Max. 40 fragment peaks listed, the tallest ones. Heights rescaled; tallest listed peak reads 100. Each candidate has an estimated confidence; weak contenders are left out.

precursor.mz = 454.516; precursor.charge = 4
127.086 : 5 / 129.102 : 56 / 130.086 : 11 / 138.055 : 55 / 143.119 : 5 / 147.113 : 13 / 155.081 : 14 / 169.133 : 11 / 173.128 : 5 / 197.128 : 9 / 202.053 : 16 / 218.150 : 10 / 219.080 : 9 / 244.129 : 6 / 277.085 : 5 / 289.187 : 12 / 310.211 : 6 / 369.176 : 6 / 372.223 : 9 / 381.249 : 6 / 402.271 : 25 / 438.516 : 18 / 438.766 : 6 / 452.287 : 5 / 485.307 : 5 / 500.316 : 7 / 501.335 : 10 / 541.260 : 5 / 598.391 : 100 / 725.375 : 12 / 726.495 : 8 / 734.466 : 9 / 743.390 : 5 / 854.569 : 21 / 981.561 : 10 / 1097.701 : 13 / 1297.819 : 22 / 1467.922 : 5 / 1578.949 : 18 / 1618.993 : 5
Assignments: 147.113 = y1; 218.150 = y2; 289.187 = y3; 402.271 = y4; 501.335 = y5; 598.391 = y6; 485.307 = y9^2; 1097.701 = y10; 1297.819 = y12; 1467.922 = y14; 734.466 = y14^2; 219.080 = b2; 129.102 = y1-H2O; 130.086 = y1-NH3; 1578.949 = y15-H2O; 155.081 = b2-CH4SO; 541.260 = b6-CH4SO; 438.516 = p-CH4SO^4; 169.133 = int PV-CO; 197.128 = int PV; 244.129 = int KD; 277.085 = int M(ox)E; 310.211 = int PVL; 372.223 = int KDK; 381.249 = int PVLA; 452.287 = int PVLAA; 500.316 = int KDKK; 438.766 = p-CH4SO^4 M+1
Call: AM(ox)EGLSIKDKKPVLAAK
Estimated confidence: secure
Other possibilities: n/a
Chemical formula: C80H143N21O24S | Theoretical neutral mass: 1814.0336 Da | Explained intensity: 74% | Source protein: Globin-sensor domain-containing protein (SMACR_00294, A0A8S9A5U9) | Protein positions: 274-290 | Measured neutral mass: 1814.035 Da

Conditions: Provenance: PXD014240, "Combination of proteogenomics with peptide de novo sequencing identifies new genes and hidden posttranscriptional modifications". Sample: Sordaria macrospora. Sample conditions: strain: R19027 (wild type); genotype: wild type; genome: PRJNA391581; material: mycelium; time: 7 days; medium: BMM liquid medium; method: trypsin digestion, pH 8. The proteins were cleaved with trypsin.